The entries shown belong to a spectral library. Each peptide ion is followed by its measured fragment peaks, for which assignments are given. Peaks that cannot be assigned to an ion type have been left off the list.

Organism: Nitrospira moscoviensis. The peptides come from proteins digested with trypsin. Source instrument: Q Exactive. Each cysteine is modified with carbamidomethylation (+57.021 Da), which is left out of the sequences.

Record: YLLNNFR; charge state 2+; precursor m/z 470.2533
-----
> 86.097 88 (imm(L/I))
> 120.080 7 (imm(F))
> 136.075 100 (imm(Y))
> 175.118 14 (y1)
> 228.134 3 (LN internal)
> 249.158 45 (a2)
> 277.154 10 (b2)
> 342.174 3 (LNN internal)
> 436.228 4 (y3)
> 533.245 3 (y4-NH3)
> 550.271 19 (y4)
> 646.325 3 (y5-NH3)
> 663.355 41 (y5)
> 776.433 11 (y6)
-----
Chance of being right: 99%

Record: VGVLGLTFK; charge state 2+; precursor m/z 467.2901
-----
> 72.081 99 (imm(V))
> 84.081 7 (imm(K-NH3))
> 86.097 100 (imm(L/I))
> 120.080 22 (imm(F))
> 129.102 11 (a2)
> 147.113 6 (y1)
> 157.097 15 (b2)
> 272.159 4 (GLT internal)
> 276.167 5 (y2-H2O)
> 294.180 8 (y2)
> 395.226 7 (y3)
> 565.331 8 (y5)
> 678.410 8 (y6)
> 834.489 7 (y8)
-----
Chance of being right: 99%

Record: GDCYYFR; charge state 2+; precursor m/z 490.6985
-----
> 120.080 98 (imm(F))
> 133.042 83 (imm(C(cam)))
> 136.075 89 (imm(Y))
> 145.059 22 (a2)
> 158.092 14 (y1-NH3)
> 173.054 30 (b2)
> 175.118 100 (y1)
> 322.185 21 (y2)
> 333.083 16 (b3)
> 485.247 42 (y3)
> 648.308 26 (y4)
-----
Chance of being right: 99%

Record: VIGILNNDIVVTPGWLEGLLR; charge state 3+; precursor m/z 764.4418
-----
> 159.091 27 (imm(W))
> 171.112 10 (IG internal)
> 175.118 25 (y1)
> 185.164 27 (a2)
> 200.139 5 (LN-CO internal)
> 201.123 5 (VT internal)
> 213.159 16 (b2)
> 228.133 9 (LN internal)
> 244.106 4 (GW internal)
> 270.180 15 (b3)
> 271.178 5 (y2-NH3)
> 284.195 9 (IGI internal)
> 288.201 8 (y2)
> 341.158 16 (PGW internal)
> 344.119 10 (NND internal)
> 355.269 9 (a4)
> 383.262 10 (b4)
> 454.244 4 (PGWL internal)
> 457.200 16 (LNND internal)
> 458.306 28 (y4)
> 496.349 4 (b5)
> 520.796 19 (y9²⁺)
> 583.287 4 (PGWLE internal)
> 587.349 25 (y5)
> 700.432 27 (y6)
> 822.429 9 (b8-NH3)
> 839.459 23 (b8)
> 886.510 14 (y7)
> 935.516 8 (b9-NH3)
> 943.533 32 (y8)
> 952.543 10 (b9)
> 1040.582 100 (y9)
> 1051.616 6 (b10)
> 1141.640 24 (y10)
> 1240.694 13 (y11)
> 1339.769 6 (y12)
-----
Chance of being right: 99%

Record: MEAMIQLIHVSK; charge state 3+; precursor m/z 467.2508
-----
> 101.071 15 (imm(Q))
> 102.055 7 (imm(E))
> 104.053 100 (imm(M))
> 110.071 25 (imm(H))
> 129.101 21 (y1-H2O)
> 130.086 11 (y1-NH3)
> 147.112 12 (y1)
> 233.094 45 (a2)
> 234.143 18 (y2)
> 261.088 26 (b2)
> 324.166 5 (HVS internal)
> 332.126 26 (b3)
> 333.211 15 (y3)
> 350.218 7 (IHV internal)
> 364.232 17 (LIH internal)
> 403.744 5 (y7-H2O²⁺)
> 470.270 21 (y4)
> 583.349 10 (y5)
> 696.432 15 (y6)
> 807.467 19 (y7-NH3)
> 824.483 10 (y7)
> 937.564 9 (y8)
-----
Chance of being right: 99%